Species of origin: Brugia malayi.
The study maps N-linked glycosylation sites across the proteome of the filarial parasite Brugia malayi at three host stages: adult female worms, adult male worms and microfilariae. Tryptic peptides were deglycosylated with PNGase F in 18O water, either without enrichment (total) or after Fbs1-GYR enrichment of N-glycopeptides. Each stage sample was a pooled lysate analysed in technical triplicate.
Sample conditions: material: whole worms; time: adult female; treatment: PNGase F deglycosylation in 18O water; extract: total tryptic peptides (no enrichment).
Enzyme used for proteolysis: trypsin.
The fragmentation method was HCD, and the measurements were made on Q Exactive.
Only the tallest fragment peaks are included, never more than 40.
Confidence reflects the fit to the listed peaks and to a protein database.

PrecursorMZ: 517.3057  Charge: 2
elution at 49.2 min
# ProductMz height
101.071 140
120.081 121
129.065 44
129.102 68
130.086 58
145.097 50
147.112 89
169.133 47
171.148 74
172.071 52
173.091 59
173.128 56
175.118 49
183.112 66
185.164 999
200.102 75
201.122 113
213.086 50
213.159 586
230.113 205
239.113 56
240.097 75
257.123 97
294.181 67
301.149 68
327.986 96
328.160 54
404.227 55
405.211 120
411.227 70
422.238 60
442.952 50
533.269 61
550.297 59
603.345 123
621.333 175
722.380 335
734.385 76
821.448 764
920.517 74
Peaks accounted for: 147.112 -> y1+ +K | 294.181 -> y2+ +F | 422.238 -> y3+ +Q | 550.297 -> y4+ +Q | 621.333 -> y5+ +A | 722.380 -> y6+ +T | 821.448 -> y7+ +V | 411.227 -> y7++ | 920.517 -> y8+ +V | 213.159 -> b2+ +IV | 129.102 -> y1-H2O+ | 130.086 -> y1-NH3+ | 404.227 -> y3-H2O+ | 405.211 -> y3-NH3+ | 533.269 -> y4-NH3+ | 185.164 -> a2+ | 145.097 -> TA-CO internal | 173.091 -> TA internal | 173.128 -> VT-CO internal | 183.112 -> VT-H2O internal | 200.102 -> AQ internal | 201.122 -> VT internal | 257.123 -> QQ internal | 301.149 -> TAQ internal | 328.160 -> AQQ internal | 101.071 -> imm. Q | 120.081 -> imm. F
Matches:
#1 IVVTAQQFK (prob. 99%)
Molecular formula: C48H80N12O13
Error: +0.1 ppm
Matched intensity: 82%
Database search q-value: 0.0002
Protein: Carboxypeptidase Q (Bm9816, A0A1U7F0Y6)
Protein positions: 151-159
Precursor neutral mass: 1032.597 Da
Residues whose order the peaks leave open: none